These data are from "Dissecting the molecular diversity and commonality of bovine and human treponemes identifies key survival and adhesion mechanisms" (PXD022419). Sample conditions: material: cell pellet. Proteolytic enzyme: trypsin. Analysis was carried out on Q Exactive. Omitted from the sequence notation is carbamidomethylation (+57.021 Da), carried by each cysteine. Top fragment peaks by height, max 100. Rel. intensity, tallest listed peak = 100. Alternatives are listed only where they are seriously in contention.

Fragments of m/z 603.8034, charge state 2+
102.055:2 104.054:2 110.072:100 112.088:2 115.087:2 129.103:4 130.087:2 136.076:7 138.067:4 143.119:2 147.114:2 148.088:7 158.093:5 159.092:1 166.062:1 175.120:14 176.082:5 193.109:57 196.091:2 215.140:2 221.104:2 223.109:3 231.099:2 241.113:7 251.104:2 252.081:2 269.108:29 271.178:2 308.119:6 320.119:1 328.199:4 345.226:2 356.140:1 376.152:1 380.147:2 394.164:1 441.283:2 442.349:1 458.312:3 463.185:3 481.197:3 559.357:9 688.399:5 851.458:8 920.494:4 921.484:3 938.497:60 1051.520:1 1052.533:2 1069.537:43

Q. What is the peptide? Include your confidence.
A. HMSYETLGLR (99%)

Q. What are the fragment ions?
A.
102.06  imm E
104.05  imm M
110.07  imm H
112.09  imm R-NH3
136.08  imm Y
158.09  y1-NH3+
175.12  y1+
215.14  int. TL
223.11  int. SY-CO
231.10  int. ET
241.11  a2+
251.10  int. SY
269.11  b2+
271.18  y2-NH3+
328.20  y3-NH3+
345.23  y3+
356.14  b3+
376.15  int. YET-H2O
380.15  int. SYE
394.16  int. YET
441.28  y4-NH3+
458.31  y4+
481.20  int. SYET
559.36  y5+
688.40  y6+
851.46  y7+
920.49  y8-H2O+
938.50  y8+
1051.52  y9-H2O+
1069.54  y9+

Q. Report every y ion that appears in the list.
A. y1, y3, y4, y5, y6, y7, y8 and y9.

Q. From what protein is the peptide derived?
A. DUF3798 domain-containing protein (FUT82_04205, A0A0B7GZD5, Treponema phagedenis), residues 184 to 193 (shared; other genes: 1).